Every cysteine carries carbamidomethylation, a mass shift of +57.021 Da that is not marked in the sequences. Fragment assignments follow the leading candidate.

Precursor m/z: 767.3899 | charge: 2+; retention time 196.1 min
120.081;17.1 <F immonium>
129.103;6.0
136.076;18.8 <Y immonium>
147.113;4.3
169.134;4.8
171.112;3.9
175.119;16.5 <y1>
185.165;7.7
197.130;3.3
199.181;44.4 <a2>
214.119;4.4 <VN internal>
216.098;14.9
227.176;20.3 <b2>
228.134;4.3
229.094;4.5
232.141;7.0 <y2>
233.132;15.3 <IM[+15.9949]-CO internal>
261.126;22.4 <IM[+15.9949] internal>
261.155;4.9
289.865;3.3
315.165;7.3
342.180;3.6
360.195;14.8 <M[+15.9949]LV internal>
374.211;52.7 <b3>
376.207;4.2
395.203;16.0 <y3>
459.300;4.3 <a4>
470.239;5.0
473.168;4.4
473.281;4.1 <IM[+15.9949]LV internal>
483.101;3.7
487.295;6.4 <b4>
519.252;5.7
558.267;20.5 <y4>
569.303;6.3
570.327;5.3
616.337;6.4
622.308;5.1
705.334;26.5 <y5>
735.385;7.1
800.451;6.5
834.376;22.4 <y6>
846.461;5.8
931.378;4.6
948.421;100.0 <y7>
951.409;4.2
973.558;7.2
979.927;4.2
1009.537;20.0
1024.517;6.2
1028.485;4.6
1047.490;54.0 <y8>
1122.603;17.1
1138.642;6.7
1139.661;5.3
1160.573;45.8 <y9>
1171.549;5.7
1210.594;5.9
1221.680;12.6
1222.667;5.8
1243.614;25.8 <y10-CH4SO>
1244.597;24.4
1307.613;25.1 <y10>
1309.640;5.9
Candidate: LIM[+15.9949]LVNEFYYGR, confident, 99%
Calculated monoisotopic mass: 1532.7697 Da
Precursor error: -2.9 ppm
Bond coverage: 10 of 11
Protein: Zinc finger protein 280C (ZNF280C, Q8ND82)
Protein's organism: Homo sapiens
Measured neutral mass: 1532.765 Da
Stretches of unproven order: none

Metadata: Biological source: Homo sapiens. Sample details: run type: fraction series; strain: HEK293; material: cells; dose: 250 µg peptide; fraction: 03. Digestion protease: trypsin. MS/MS fragmentation: HCD.